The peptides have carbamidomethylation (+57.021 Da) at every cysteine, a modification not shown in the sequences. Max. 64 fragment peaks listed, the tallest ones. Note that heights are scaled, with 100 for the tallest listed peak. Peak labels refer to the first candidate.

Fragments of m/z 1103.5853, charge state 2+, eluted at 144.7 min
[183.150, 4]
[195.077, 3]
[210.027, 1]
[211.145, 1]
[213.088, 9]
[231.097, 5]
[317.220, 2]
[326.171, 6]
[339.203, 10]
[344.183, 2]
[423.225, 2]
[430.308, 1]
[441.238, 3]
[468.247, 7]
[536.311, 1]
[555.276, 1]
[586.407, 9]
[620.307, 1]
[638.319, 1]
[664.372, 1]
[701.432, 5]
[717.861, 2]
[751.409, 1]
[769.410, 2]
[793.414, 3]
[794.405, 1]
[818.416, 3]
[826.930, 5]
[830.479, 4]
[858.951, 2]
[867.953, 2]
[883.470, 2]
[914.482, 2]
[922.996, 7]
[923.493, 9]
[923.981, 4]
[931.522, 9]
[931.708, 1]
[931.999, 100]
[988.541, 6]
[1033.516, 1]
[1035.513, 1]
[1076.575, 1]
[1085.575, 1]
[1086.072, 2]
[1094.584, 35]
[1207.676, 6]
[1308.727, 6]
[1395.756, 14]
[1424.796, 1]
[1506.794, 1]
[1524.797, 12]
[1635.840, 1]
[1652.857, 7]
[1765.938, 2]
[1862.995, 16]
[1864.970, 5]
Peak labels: 317.220: y3, 430.308: y4, 586.407: y5, 701.432: y6, 830.479: y7, 931.522: y8, 1094.584: y9, 1207.676: y10, 1308.727: y11, 1395.756: y12, 1524.797: y13, 1652.857: y14, 826.930: y14(2+), 1765.938: y15, 883.470: y15(2+), 1862.995: y16, 931.999: y16(2+), 988.541: y17(2+), 231.097: b2, 344.183: b3, 441.238: b4, 1076.575: y9-H2O, 1506.794: y13-H2O, 1635.840: y14-NH3, 818.416: y14-NH3(2+), 922.996: y16-H2O(2+), 923.493: y16-NH3(2+), 213.088: b2-H2O, 326.171: b3-H2O, 423.225: b4-H2O, 536.311: b5-H2O, 664.372: b6-H2O, 793.414: b7-H2O, 794.405: b7-NH3, 183.150: int. IP-CO, 211.145: int. IP, 339.203: int. PLQ, 468.247: int. PLQE, 555.276: int. PLQES
Rank 1: ETIPLQESTLYTEDRLGLK
Conf.: 0.99
Calculated mass: 2205.1529 Da | Share of listed intensity explained: 90% | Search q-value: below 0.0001 | Protein: Palmitoyl-protein thioesterase 1 (Ppt1, O88531) | Species: Mus musculus | Stretches of unproven order: E1-T2, G17-K19

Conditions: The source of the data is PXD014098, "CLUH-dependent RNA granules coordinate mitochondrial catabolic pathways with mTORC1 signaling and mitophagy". Derived from Mus musculus. Conditions of this sample: material: primary hepatocytes; genotype: liver-specific Cluh knockout. The digest was prepared with trypsin. Peptides were fragmented with HCD and the spectra were recorded on Q Exactive.